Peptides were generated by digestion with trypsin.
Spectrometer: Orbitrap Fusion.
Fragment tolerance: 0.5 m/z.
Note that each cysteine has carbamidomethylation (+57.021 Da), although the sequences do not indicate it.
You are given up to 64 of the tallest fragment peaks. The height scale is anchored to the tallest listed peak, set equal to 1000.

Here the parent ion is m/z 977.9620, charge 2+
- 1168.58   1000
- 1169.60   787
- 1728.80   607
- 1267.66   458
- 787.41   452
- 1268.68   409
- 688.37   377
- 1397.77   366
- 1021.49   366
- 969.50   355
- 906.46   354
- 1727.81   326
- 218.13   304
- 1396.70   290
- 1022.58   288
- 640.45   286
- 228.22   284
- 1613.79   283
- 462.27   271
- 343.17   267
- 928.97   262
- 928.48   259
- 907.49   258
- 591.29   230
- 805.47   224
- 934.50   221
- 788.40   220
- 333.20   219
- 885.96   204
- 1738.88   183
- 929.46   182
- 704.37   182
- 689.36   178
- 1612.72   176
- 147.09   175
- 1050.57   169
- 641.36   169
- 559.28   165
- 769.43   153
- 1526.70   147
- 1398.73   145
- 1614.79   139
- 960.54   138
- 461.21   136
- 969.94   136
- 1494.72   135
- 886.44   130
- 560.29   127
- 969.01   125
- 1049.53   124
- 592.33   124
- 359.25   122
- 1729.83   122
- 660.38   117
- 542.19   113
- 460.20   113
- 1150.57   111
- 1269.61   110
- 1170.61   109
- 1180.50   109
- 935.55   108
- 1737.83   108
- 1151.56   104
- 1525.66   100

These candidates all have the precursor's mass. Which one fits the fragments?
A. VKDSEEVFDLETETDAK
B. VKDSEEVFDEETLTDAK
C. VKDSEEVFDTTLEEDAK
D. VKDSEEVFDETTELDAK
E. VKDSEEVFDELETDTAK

C, that is, VKDSEEVFDTTLEEDAK.

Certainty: almost certain, 99%
Ion assignments: y1 at 147.09, y2 at 218.13, b2 at 228.22, y3 at 333.20, b3 at 343.17, y4 at 462.27, b5-NH3 at 542.19, b5 at 559.28, y5 at 591.29, a6 at 660.38, b6 at 688.37, b6 isotope at 689.36, y6 at 704.37, b7-H2O at 769.43, b7 at 787.41, y7 at 805.47, y8 at 906.46, y8 isotope at 907.49, y16++ at 928.48, b8 at 934.50, b8 isotope at 935.55, precursor-H2O++ at 969.01, y9 at 1021.49, y9 isotope at 1022.58, b9 at 1049.53, b10 at 1150.57, y10 at 1168.58, y10 isotope at 1169.60, y11 at 1267.66, y11 isotope at 1268.68, y12 at 1396.70, y13 at 1525.66, y14 at 1612.72, y15 at 1727.81, b15 at 1737.83